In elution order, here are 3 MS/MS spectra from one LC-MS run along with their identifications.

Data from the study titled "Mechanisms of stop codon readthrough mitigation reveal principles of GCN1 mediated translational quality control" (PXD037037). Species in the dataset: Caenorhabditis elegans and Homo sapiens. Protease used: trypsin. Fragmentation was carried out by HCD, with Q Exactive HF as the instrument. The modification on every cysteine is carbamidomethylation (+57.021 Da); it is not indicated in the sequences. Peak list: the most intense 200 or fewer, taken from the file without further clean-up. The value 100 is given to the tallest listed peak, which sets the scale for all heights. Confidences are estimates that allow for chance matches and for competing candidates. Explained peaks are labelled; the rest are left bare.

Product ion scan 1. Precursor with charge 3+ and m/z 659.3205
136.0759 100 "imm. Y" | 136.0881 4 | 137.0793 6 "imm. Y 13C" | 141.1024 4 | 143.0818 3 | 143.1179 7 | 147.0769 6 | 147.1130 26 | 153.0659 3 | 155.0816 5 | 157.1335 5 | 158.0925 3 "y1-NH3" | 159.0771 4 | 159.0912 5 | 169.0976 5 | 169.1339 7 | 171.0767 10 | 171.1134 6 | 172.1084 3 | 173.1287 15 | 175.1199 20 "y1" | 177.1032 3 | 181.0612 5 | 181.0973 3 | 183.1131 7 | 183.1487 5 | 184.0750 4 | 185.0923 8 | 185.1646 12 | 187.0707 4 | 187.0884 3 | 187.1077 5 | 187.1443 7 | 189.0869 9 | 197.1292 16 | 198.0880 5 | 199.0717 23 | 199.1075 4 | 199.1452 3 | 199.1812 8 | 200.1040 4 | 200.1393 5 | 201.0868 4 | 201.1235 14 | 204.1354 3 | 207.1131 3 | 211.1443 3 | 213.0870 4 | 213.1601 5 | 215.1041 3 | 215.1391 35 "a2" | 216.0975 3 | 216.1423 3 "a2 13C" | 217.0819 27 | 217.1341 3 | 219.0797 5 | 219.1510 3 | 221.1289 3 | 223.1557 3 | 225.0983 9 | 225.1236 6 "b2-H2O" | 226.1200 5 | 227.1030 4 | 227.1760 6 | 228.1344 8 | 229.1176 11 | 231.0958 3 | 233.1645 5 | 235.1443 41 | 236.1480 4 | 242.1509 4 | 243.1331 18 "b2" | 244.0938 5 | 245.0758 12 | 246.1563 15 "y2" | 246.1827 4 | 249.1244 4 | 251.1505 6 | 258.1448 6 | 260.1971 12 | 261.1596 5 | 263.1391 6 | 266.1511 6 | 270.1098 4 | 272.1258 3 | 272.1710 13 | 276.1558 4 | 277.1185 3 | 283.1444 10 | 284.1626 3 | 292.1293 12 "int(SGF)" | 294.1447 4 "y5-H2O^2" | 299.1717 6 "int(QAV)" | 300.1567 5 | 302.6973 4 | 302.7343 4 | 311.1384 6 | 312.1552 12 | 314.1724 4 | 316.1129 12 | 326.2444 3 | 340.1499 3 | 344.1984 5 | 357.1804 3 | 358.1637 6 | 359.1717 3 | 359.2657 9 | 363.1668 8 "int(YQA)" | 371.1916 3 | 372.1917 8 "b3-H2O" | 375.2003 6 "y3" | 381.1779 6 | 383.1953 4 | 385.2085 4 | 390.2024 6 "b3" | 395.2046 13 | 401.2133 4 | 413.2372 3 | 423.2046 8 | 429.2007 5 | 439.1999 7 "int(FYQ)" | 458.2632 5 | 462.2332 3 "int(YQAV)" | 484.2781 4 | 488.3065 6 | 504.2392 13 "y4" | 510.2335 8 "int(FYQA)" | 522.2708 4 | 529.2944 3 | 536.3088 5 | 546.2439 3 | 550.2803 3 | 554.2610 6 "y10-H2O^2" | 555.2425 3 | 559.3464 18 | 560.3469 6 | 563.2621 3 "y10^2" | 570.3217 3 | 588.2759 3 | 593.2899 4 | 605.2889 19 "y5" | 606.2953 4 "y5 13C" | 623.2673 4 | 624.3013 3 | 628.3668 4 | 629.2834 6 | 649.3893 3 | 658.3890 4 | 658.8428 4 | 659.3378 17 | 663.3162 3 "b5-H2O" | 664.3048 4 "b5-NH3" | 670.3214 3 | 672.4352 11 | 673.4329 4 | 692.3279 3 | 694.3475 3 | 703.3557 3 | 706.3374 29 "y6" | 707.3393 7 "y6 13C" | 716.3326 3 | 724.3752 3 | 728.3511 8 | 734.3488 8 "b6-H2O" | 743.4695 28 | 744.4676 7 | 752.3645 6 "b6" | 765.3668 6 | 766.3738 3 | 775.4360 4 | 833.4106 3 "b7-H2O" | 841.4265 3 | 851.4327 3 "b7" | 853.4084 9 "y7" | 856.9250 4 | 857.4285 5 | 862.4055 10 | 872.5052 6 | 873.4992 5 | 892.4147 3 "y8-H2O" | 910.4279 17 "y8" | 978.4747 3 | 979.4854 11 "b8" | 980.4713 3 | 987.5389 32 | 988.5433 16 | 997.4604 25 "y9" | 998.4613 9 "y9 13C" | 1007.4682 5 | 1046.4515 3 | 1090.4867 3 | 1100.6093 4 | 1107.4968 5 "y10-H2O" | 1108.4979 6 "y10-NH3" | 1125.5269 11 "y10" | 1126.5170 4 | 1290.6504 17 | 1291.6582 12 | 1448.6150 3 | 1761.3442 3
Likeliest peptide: EIFYQAVQSGFTTEEAR, confident
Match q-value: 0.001
Organism: Caenorhabditis elegans

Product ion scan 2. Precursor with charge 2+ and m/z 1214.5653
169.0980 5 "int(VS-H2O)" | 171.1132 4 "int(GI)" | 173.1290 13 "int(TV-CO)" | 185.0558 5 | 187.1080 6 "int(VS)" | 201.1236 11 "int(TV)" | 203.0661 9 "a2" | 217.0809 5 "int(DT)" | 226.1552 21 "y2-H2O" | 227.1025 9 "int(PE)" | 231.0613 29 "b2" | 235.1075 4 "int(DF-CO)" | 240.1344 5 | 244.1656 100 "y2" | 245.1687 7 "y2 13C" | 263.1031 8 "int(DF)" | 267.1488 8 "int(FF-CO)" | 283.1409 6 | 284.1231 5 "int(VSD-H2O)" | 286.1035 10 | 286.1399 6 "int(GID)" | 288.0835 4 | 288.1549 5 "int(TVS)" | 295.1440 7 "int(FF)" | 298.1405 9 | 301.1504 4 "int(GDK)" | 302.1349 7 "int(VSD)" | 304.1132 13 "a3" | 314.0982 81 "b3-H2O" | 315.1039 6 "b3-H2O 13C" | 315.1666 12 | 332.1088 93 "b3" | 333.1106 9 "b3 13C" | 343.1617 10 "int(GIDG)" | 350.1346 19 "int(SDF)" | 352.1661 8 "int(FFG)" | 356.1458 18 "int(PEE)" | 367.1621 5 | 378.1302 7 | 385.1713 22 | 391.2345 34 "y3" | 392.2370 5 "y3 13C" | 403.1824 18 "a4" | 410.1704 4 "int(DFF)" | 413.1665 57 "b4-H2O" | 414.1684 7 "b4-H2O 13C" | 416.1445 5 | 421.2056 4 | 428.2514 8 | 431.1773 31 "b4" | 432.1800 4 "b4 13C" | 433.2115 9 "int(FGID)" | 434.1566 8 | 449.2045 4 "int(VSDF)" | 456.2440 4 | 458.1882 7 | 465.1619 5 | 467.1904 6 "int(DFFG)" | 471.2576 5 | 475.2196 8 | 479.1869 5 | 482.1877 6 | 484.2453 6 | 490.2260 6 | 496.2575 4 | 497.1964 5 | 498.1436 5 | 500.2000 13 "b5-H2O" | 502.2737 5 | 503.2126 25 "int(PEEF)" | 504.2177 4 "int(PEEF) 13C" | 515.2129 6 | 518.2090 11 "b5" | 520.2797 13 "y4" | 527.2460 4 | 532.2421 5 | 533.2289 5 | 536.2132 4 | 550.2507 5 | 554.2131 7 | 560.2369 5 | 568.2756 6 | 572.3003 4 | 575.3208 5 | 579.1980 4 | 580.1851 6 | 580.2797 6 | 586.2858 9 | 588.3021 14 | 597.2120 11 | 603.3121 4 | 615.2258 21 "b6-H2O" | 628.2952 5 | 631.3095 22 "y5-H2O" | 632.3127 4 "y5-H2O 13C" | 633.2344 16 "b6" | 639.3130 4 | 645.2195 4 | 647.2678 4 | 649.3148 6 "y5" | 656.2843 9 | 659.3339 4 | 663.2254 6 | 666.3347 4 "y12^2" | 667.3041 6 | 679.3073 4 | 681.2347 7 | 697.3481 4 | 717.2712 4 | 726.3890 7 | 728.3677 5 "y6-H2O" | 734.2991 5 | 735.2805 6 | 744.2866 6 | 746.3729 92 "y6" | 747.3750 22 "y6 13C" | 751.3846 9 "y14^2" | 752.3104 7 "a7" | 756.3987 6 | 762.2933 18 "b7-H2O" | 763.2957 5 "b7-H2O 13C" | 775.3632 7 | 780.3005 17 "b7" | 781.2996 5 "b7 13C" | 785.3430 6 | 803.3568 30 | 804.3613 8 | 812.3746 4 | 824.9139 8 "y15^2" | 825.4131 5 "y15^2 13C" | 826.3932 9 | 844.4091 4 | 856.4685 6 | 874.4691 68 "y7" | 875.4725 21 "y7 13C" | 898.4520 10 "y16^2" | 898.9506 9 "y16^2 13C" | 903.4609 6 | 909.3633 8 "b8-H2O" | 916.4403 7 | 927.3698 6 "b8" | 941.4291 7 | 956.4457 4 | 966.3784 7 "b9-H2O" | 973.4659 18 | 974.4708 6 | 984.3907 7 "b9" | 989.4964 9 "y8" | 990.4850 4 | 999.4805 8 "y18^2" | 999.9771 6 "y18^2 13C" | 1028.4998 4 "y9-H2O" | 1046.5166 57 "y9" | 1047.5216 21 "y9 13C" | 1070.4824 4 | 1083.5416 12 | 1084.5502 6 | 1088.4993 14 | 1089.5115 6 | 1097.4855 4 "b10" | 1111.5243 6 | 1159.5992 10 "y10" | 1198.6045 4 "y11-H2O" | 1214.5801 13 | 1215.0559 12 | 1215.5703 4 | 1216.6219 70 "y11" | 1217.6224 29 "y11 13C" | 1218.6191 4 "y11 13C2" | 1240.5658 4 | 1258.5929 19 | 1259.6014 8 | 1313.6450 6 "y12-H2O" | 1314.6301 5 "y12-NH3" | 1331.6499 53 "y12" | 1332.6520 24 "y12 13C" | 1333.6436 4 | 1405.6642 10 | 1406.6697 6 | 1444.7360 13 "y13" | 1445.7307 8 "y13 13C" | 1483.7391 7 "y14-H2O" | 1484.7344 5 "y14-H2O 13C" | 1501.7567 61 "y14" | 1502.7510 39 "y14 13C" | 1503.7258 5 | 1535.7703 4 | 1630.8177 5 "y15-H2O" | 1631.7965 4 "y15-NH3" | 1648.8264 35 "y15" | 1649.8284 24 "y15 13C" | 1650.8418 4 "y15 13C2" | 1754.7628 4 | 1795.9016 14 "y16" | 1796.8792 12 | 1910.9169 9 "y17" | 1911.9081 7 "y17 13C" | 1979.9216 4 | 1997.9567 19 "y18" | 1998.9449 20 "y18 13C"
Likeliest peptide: DDTVSDFFGIDGIGDKPEEFPK, confident
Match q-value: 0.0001
Organism: Caenorhabditis elegans

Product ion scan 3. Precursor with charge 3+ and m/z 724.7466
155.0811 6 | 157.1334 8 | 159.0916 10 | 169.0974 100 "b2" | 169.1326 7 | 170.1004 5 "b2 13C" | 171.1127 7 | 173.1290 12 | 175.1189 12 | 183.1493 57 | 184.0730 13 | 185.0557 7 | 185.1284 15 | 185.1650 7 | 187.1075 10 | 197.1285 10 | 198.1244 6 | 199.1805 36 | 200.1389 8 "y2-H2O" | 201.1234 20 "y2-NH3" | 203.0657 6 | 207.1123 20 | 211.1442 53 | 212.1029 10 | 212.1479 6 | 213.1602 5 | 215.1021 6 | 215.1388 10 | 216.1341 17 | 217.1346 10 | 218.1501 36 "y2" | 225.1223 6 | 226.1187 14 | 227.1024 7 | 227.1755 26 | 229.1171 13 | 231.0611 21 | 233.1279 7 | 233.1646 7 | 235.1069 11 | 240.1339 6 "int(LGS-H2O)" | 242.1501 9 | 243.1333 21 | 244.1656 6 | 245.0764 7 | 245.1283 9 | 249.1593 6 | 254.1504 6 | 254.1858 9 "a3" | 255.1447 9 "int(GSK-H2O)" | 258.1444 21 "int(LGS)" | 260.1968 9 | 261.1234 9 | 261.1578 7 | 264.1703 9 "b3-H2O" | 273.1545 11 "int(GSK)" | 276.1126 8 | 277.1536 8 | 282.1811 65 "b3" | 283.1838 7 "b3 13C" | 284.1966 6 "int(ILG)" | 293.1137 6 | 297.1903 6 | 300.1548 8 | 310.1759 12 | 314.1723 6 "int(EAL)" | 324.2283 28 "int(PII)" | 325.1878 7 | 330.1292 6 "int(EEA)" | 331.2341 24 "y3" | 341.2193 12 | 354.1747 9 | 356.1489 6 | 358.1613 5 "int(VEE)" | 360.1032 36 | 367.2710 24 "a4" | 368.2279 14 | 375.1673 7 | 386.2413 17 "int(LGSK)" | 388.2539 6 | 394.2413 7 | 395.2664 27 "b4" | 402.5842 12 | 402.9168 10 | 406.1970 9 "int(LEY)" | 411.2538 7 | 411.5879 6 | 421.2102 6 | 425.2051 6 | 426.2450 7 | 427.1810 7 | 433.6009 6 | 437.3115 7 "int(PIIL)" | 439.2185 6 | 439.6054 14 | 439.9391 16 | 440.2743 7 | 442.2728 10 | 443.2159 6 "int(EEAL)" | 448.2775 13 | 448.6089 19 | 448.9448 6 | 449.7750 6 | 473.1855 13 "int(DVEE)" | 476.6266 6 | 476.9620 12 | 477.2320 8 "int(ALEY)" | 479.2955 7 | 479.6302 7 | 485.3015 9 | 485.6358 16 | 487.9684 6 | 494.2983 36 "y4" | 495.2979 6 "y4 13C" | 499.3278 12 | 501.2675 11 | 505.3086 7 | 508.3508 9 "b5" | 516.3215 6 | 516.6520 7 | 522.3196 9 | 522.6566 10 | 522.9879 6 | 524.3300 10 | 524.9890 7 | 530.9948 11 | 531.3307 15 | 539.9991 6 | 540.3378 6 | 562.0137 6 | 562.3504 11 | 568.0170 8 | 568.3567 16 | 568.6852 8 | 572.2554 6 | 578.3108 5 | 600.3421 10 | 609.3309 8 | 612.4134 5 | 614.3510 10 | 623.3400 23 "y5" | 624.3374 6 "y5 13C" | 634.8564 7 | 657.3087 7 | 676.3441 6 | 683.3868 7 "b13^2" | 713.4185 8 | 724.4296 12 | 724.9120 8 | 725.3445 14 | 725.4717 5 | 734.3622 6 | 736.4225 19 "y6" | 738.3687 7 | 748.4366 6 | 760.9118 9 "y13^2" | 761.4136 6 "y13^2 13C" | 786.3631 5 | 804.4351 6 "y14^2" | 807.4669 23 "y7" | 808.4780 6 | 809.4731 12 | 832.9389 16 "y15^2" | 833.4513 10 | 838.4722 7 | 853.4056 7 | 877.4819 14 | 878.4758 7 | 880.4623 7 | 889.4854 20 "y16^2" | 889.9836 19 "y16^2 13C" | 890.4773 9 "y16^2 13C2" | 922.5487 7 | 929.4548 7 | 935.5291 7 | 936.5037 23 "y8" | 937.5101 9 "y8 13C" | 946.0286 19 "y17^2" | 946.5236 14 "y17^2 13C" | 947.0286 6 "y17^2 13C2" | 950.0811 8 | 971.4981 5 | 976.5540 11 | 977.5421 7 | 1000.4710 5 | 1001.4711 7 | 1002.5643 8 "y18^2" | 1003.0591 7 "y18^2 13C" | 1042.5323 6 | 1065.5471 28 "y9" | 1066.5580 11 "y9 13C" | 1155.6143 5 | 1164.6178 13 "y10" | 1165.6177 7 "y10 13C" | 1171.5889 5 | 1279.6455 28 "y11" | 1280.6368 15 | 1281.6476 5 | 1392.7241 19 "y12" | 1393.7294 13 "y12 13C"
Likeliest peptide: APIILGSKLDVEEALEYLAK, confident
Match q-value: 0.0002
Organism: Caenorhabditis elegans